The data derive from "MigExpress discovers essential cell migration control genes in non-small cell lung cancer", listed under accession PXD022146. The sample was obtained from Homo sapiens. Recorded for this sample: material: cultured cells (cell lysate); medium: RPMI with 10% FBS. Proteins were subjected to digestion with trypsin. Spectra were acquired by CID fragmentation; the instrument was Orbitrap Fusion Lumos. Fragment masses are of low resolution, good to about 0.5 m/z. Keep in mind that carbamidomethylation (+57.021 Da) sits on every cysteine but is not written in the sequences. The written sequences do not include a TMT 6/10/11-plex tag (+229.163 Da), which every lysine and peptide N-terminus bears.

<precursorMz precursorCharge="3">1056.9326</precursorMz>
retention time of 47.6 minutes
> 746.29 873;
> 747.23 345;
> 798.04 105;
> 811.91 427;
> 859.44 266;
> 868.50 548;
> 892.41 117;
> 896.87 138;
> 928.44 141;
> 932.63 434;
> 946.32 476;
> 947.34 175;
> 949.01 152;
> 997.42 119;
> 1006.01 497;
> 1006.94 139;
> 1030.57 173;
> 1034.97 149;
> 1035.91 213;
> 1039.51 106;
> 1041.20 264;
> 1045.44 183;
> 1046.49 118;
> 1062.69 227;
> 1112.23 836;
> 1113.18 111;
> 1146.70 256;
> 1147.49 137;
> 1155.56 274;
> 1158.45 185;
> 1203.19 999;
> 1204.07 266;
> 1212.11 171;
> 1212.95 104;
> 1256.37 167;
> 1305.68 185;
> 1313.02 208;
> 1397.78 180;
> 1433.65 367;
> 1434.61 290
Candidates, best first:
1. TQVAAVETGGITQHIGAFLVSLPSGEK: strong, 90%
Mods: only the fixed ones
Explained intensity: 77%
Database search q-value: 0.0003
From protein: Translation initiation factor IF-2, mitochondrial (MTIF2, P46199)
Position in protein: 203-229
Taxon: Homo sapiens
Observed mass: 3167.776 Da
Residues the ladder does not order: T1-E7, T8-I11, T12-H14, P23-K27
Annotated peaks: 746.29 y5 | 747.23 y5 iso1 | 811.91 b14²⁺ | 859.44 y6 | 868.50 b15²⁺ | 896.87 b16²⁺ | 928.44 b7 | 932.63 b17²⁺ | 946.32 y7 | 947.34 y7 iso1 | 1006.01 b18²⁺ | 1045.44 y8 | 1046.49 y8 iso1 | 1062.69 b19²⁺ | 1112.23 b20²⁺ | 1146.70 b21-H2O²⁺ | 1155.56 b21²⁺ | 1158.45 y9 | 1203.19 b22-H2O²⁺ | 1212.11 b22²⁺ | 1256.37 b11 | 1305.68 y10 | 1433.65 y12 | 1434.61 y12 iso1